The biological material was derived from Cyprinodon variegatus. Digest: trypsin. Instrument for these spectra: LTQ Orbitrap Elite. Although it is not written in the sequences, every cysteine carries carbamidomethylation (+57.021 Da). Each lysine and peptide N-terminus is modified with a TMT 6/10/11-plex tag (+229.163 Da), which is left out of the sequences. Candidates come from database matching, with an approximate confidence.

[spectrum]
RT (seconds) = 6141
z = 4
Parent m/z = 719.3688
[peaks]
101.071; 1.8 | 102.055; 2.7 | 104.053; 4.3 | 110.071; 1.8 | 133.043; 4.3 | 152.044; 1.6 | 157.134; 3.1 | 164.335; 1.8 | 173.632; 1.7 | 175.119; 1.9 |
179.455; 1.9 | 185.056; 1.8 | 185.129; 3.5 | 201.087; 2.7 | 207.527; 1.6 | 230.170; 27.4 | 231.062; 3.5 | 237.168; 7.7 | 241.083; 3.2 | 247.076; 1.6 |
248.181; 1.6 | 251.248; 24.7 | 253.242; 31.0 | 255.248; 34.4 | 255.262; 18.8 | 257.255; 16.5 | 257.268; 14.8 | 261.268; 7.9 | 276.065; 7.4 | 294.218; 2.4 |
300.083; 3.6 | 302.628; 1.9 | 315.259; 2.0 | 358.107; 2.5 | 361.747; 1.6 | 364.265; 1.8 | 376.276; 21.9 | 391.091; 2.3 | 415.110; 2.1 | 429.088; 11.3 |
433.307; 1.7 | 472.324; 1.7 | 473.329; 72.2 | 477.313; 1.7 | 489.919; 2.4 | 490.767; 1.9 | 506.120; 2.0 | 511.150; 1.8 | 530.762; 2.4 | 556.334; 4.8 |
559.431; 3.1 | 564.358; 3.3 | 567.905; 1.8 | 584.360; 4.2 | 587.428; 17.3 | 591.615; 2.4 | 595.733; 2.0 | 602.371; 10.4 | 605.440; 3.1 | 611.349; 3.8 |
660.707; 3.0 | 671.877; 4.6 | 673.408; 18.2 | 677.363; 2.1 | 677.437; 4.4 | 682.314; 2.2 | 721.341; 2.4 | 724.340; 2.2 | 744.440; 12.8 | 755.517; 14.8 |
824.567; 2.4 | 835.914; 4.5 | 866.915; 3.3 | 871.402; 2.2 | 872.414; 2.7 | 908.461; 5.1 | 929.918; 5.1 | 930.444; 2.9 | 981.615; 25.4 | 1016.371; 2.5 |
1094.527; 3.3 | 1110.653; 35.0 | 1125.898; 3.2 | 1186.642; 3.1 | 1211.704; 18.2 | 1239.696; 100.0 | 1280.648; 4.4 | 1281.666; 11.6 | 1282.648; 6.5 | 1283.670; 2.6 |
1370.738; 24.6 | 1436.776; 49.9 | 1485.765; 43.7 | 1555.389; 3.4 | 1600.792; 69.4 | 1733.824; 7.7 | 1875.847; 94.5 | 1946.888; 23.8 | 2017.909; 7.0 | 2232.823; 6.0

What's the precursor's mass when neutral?
Multiplying (m/z − 1.00728) by 4 gives a neutral mass of 2873.446 Da.

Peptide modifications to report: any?
Negative.

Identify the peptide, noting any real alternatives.
1) KPAPEEEMDDCDAALAAEPK (very strong)

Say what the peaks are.
102.055,imm. E
104.053,imm. M
133.043,imm. C(cam)
157.134,AL-CO internal
185.129,AL internal
201.087,AE internal
230.170,whole tag
231.062,DD internal
237.168,y2^2
247.076,MD internal
276.065,DC internal
294.218,b1^2
376.276,y1
391.091,DDC internal
473.329,y2
506.120,DDCD internal
559.431,a1
584.360,y3-H2O
587.428,b1
602.371,y3
611.349,b7-H2O^2
673.408,y4
677.363,b8-NH3^2
744.440,y5
755.517,b3
929.918,b12-NH3^2
981.615,b5
1110.653,b6
1211.704,a7
1239.696,b7
1370.738,b8
1485.765,b9
1600.792,b10
1875.847,b12
1946.888,b13
2017.909,b14

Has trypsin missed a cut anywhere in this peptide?
Missed cleavages: none.

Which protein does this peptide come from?
Eukaryotic translation elongation factor 1 gamma (A0A3Q2GQB4), residues 234 to 253.

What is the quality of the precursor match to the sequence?
From the calculated m/z, 719.3672, an error of +2.3 ppm follows.